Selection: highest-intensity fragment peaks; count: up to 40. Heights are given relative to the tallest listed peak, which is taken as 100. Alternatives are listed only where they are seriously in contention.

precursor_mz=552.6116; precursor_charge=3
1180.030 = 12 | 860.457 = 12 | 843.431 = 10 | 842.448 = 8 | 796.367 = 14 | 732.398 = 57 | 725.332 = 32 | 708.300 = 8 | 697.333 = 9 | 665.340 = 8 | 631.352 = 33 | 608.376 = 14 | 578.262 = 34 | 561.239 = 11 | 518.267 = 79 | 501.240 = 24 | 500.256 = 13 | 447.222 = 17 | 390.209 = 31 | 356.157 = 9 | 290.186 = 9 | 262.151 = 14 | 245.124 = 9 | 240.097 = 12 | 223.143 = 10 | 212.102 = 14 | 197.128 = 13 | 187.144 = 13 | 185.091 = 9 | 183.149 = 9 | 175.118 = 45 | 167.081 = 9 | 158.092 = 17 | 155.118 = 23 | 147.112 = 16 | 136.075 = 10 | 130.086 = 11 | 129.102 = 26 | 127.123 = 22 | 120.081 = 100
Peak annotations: {"y1": 175.118, "y2": 262.151, "y3": 390.209, "y4": 518.267, "y5": 631.352, "y6": 732.398, "y7": 860.457, "b1": 155.118, "b3": 447.222, "b4": 578.262, "b5": 725.332, "b6": 796.367, "y1-NH3": 158.092, "y2-NH3": 245.124, "y4-H2O": 500.256, "y4-NH3": 501.240, "y7-H2O": 842.448, "y7-NH3": 843.431, "b4-NH3": 561.239, "b5-NH3": 708.300, "a1": 127.123, "a2": 290.186, "a5": 697.333, "imm(F)": 120.081, "imm(Y)": 136.075}
Peptide: [Delta:H(2)C(2)]-KYEMFAQTLQQSR
Match probability: 90%
Calculated monoisotopic mass: 1654.8137 Da | Intensity explained: 78% | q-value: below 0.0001 | Organism: Homo sapiens | Order taken from the database: Y2-E3

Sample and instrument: Sample origin: Homo sapiens. Conditions of this sample: strain: OCI-AML5; material: cells. Proteins were cut into peptides with trypsin. Setup: Q Exactive HF, HCD.